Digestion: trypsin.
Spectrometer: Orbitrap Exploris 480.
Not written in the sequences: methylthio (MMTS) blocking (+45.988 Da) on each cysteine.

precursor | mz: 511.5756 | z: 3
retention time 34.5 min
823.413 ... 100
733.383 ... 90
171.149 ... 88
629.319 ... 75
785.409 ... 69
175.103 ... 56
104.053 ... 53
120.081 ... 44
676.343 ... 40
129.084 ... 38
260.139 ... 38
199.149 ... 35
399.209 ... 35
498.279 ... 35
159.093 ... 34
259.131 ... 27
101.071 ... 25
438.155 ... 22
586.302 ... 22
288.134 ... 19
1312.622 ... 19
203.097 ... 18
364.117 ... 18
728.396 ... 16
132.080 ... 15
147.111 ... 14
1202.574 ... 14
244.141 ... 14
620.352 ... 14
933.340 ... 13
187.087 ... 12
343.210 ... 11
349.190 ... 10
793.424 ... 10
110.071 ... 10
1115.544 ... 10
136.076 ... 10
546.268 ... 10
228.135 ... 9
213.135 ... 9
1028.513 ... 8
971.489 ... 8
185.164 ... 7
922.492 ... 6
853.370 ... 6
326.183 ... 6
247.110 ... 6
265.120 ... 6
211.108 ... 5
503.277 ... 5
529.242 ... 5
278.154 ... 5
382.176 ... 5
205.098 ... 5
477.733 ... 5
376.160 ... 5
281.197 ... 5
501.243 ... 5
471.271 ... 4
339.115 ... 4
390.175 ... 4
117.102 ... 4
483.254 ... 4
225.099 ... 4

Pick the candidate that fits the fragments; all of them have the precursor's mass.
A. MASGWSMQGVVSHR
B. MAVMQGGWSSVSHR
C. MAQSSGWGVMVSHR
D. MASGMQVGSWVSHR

The answer is C.

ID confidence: 99%
Peak labels:
mz,ion
399.209,y_3
498.279,y_4
629.319,y_5
785.409,y_7
971.489,y_8
1028.513,y_9
1115.544,y_10
1202.574,y_11
477.733,y_8-NH3++
1312.622,y_12-H2O
101.071,imm. Q
104.053,imm. M
110.071,imm. H
159.093,imm. W